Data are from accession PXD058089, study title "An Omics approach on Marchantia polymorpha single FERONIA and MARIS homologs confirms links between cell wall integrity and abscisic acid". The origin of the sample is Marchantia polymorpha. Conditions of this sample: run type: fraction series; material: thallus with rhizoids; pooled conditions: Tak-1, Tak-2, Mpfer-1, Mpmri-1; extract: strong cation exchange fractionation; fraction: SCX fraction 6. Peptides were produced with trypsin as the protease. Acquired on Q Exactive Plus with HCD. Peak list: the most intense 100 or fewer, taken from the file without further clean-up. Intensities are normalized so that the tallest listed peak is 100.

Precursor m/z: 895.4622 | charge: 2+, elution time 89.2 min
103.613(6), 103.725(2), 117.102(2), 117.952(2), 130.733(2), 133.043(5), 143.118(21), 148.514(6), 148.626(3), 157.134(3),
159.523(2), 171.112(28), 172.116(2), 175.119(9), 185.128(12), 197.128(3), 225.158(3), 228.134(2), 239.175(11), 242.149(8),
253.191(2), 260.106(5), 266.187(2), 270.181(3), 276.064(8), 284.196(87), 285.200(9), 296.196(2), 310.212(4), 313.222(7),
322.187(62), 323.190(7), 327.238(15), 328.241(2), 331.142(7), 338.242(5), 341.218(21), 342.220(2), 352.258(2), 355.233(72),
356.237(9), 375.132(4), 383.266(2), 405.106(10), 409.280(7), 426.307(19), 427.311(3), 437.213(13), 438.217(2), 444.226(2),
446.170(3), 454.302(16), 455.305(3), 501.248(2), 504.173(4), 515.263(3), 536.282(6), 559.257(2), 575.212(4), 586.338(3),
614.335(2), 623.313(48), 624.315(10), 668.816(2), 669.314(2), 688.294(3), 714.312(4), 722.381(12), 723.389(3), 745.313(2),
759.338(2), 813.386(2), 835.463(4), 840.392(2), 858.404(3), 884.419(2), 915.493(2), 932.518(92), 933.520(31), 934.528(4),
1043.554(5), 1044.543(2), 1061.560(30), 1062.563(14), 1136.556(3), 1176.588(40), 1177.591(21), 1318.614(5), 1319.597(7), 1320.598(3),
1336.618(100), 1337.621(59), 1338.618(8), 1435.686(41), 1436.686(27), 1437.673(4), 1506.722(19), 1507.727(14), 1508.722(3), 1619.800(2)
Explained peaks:
175.119  y1
322.187  y2
437.213  y3
536.282  y4
623.313  y5
722.381  y6
835.463  y7
932.518  y8
1061.560  y9
1176.588  y10
1336.618  y11
668.816  y11^2
1435.686  y12
1506.722  y13
1619.800  y14
171.112  b2
284.196  b3
355.233  b4
454.302  b5
614.335  b6
858.404  b8
915.493  y8-NH3
1043.554  y9-H2O
1044.543  y9-NH3
1318.614  y11-H2O
1319.597  y11-NH3
266.187  b3-H2O
840.392  b8-H2O
143.118  a2
327.238  a4
426.307  a5
586.338  a6
157.134  LA-CO internal
185.128  LA internal
260.106  VC[+57.0215] internal
276.064  C[+57.0215]D internal
310.212  PLV internal
331.142  AVC[+57.0215] internal
375.132  VC[+57.0215]D internal
405.106  C[+57.0215]DE internal
444.226  LAVC[+57.0215] internal
446.170  AVC[+57.0215]D internal
504.173  VC[+57.0215]DE internal
133.043  imm C(cam)
172.116  b2 13C
285.200  b3 13C
323.190  y2 13C
328.241  a4 13C
356.237  b4 13C
427.311  a5 13C
438.217  y3 13C
455.305  b5 13C
624.315  y5 13C
669.314  y11^2 13C
723.389  y6 13C
933.520  y8 13C
934.528  y8 13C2
1062.563  y9 13C
1177.591  y10 13C
1320.598  y11-NH3 13C
1337.621  y11 13C
1338.618  y11 13C2
1436.686  y12 13C
1507.727  y13 13C
1508.722  y13 13C2
Proposed sequence: GILAVC[+57.0215]DEPLVSVDFR, probability 99%
Chemical formula: C79H128N20O25S; Taxon: Marchantia polymorpha; Order not fixed by the main ion series: G1-I2